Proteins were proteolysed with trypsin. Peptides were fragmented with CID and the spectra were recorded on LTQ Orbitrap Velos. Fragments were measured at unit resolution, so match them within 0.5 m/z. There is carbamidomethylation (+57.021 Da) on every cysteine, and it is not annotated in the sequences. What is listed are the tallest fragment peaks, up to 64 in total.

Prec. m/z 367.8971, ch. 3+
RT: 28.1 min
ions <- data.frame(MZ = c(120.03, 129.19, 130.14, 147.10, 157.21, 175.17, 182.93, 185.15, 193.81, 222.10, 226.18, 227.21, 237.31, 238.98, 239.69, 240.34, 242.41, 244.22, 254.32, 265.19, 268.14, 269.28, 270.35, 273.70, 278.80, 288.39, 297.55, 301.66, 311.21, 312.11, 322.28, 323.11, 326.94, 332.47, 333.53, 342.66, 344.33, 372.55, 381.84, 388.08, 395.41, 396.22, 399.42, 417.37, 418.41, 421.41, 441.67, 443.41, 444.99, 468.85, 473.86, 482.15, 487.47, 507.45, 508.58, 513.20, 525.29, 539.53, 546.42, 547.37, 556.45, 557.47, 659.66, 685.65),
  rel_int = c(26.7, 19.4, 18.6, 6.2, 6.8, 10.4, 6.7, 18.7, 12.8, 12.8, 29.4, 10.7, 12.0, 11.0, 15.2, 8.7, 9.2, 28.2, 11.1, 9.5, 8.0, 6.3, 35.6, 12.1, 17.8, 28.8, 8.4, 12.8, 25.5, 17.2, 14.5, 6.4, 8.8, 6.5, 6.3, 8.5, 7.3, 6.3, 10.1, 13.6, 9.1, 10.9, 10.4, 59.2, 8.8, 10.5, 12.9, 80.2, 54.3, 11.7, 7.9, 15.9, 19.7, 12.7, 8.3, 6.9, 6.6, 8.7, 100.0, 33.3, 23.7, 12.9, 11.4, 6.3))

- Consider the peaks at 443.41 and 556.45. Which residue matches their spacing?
  Taking the difference yields 113.04, in agreement with leucine or isoleucine (L/I), residue mass 113.08.

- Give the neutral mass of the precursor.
  1100.669 Da, calculated as (m/z − 1.00728) × 3.

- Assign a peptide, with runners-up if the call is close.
  RLFELAKPK (confidence 0.99)

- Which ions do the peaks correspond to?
    546.42 b4
  443.41 y4
  417.37 b3
  270.35 b2
  547.37 b4 13C
  244.22 y2
  120.03 immonium F
  556.45 y5
  129.19 a1 or y1-H2O
  278.80 y5++
  273.70 b4++
  418.41 b3 13C
  685.65 y6
  147.10 y1

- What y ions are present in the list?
  y1, y2, y4, y5 and y6.

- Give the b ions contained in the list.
  b2, b3 and b4.